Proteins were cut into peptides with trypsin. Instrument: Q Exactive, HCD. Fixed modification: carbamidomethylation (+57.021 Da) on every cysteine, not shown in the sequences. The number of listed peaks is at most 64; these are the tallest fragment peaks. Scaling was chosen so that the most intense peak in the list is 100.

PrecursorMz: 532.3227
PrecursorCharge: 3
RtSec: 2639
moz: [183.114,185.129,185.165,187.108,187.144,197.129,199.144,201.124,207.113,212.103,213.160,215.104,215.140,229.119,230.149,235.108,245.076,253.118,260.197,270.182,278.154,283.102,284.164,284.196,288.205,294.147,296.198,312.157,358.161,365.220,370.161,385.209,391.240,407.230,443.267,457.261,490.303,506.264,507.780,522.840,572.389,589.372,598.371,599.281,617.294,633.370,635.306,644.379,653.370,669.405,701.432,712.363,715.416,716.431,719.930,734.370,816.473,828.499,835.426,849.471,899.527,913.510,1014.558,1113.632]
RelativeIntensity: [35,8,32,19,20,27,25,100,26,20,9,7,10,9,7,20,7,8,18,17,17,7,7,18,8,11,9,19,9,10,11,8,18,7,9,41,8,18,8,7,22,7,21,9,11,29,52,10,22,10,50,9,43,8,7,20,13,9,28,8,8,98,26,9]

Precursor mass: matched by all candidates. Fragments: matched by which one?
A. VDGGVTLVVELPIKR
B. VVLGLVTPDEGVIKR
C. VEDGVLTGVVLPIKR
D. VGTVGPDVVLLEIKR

VVLGLVTPDEGVIKR (B).

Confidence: 0.99
Peak assignments:
572.389,y5
701.432,y6
913.510,y8
457.261,y8 2+
1014.558,y9
507.780,y9 2+
1113.632,y10
199.144,b2
633.370,y12-H2O 2+
270.182,internal VLG
284.196,internal LGL